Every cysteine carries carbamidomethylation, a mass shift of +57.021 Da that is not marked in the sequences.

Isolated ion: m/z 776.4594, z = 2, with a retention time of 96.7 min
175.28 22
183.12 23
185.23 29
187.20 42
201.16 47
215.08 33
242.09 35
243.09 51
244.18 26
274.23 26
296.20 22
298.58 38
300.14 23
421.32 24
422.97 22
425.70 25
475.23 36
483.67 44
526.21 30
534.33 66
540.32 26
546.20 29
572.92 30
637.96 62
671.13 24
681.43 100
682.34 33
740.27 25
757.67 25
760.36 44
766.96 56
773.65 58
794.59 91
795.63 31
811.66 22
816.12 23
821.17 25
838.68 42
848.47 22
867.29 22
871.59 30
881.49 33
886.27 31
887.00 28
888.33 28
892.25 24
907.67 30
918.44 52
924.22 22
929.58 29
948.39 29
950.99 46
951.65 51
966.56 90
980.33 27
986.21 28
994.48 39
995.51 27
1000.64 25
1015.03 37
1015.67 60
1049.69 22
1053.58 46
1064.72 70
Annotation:
m/z 175.28: y1
m/z 274.23: y2
m/z 757.67: y7
m/z 871.59: y9
m/z 681.43: b6
m/z 183.12: a2
m/z 540.32: a5
m/z 682.34: b6 isotope
ID: IPEDILGGIAVSIVR (fairly confident, 90%)
Calculated mass: 1550.9032 Da
Precursor mass error: +0.7 ppm
Bond coverage: 4 of 14

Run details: Taxonomy: Mus musculus. The sample: material: oncogene-expressing (E1A, HRas G12V) mouse embryonic fibroblasts; genotype: Rnf144b knockdown (shRNA); medium: DMEM with 10% FBS. The peptides come from proteins digested with trypsin. For these measurements the instrument was Orbitrap Eclipse and fragmentation was done by HCD. Fragment tolerance: 0.5 m/z.